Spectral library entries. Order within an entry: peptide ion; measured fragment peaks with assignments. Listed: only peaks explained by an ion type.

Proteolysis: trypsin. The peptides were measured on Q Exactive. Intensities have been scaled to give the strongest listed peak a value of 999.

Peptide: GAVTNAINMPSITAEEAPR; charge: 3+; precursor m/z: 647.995
145.097	138	TA-CO internal
167.083	75	PS-H2O internal
173.093	73	TA internal
175.120	188	y1
185.093	73	PS internal
216.099	129	TN internal
228.136	296	b3
255.147	153	y2-NH3
272.174	243	y2
280.167	52	PSI-H2O internal
287.137	168	TNA internal
298.176	52	PSI internal
299.173	139	NAI internal
329.184	72	b4
343.211	313	y3
472.256	367	y4
497.240	140	b6-NH3
514.266	168	b6
535.782	165	y10++
601.299	515	y5
672.335	582	y6
724.363	73	b8-NH3
773.383	999	y7
869.435	376	y8-NH3
872.438	209	b9
886.465	211	y8
973.504	226	y9
1052.546	154	y10-H2O
1070.555	648	y10
Confidence in the match: 99%

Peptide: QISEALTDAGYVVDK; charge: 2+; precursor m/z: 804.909
129.103	182	y1-H2O
130.087	123	y1-NH3
136.076	97	imm Y
147.113	170	y1
199.073	122	SE-H2O internal
214.156	999	a2
217.083	129	SE internal
224.140	119	b2-H2O
242.151	165	b2
262.141	316	y2
288.120	304	SEA internal
312.157	105	b3-NH3
361.210	184	y3
440.219	129	b4-H2O
441.202	294	b4-NH3
460.277	188	y4
680.365	144	y6
751.405	445	y7
795.907	564	prec-H2O++
866.428	152	y8
967.477	627	y9
1080.566	345	y10
1151.601	377	y11
1367.677	684	y13
Confidence in the match: 99%

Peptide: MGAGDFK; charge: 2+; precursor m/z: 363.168
84.082	153	imm K-NH3
101.108	29	imm K
104.054	999	imm M
120.081	85	imm F
129.103	256	y1-H2O
130.087	134	y1-NH3
147.114	236	y1
161.076	34	a2
189.070	93	b2
244.094	33	AGD internal
276.172	44	y2-H2O
294.183	309	y2
409.210	33	y3
466.235	51	y4
537.270	76	y5
594.292	350	y6
Confidence in the match: 99%

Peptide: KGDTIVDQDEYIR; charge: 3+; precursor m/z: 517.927
136.076	237	imm Y
169.098	100	b2-NH3
175.120	586	y1
215.104	163	VD internal
244.094	235	DQ internal
288.205	293	y2
301.151	242	b3
384.190	165	b4-H2O
402.201	170	b4
403.194	128	y6-H2O++
451.268	635	y3
487.291	223	a5
497.274	376	b5-H2O
515.285	999	b5
562.301	175	y4-H2O
580.312	637	y4
586.358	109	a6
596.344	94	b6-H2O
614.354	447	b6
695.339	808	y5
729.380	304	b7
806.371	364	y6-NH3
921.397	139	y7-NH3
938.424	468	y7
Confidence in the match: 99%